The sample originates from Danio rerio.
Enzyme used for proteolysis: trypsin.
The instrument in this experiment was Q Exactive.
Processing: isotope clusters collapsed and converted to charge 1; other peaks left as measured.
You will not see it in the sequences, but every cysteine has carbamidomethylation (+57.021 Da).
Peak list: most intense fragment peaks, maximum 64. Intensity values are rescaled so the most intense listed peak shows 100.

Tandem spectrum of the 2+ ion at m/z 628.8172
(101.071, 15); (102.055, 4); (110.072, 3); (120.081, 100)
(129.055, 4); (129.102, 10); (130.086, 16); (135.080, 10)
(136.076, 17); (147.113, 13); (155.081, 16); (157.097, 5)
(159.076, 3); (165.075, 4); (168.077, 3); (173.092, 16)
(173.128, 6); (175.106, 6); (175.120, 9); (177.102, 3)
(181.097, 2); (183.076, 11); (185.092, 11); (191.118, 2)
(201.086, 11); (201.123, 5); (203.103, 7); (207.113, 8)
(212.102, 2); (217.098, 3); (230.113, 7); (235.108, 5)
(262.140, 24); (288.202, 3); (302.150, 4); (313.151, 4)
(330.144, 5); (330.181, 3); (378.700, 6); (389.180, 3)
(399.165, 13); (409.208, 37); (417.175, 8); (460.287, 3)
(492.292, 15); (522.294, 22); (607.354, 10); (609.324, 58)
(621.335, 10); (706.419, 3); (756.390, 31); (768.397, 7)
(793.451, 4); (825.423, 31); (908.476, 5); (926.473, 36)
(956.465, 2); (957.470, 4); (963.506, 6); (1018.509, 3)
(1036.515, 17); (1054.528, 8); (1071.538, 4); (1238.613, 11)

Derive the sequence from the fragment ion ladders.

In neutral form, the 2+ precursor at m/z 628.8172 has a mass of 1255.620 Da.

Here is the y series, read from the C-terminus and starting from water plus a proton (19.018):
y1 175.120: +156.102 = R
y2 288.202: +113.082 = L/I
y4 492.292: +204.090 = a gap consistent with F + G
y5 621.335: +129.043 = E
y6 768.397: +147.062 = F
y7 825.423: +57.026 = G
y8 926.473: +101.050 = T
y9 1054.528: +128.055 = Q
Whole peptide (MH+) minus the last y ion: 202.10 = tentatively T + T

From these steps alone: [gap 202.10]QTGFE[gap 204.090]LR. Any L could be I.

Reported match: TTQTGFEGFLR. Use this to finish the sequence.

202.10 Da is TT, whose residues add up to 202.095.
204.090 Da is GF, whose residues add up to 204.090.
Calculated mass 1255.620 Da; observed 1255.620 Da.

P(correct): 99%
Explained peaks: imm. Q 101.071, imm. E 102.055, imm. F 120.081, a2 175.106, y1 175.120, b2-H2O 185.092, b2 203.103, y2 288.202, b3-H2O 313.151, y4 492.292, y5 621.335, y6 768.397, y7 825.423, y8 926.473, y9-H2O 1036.515, y9 1054.528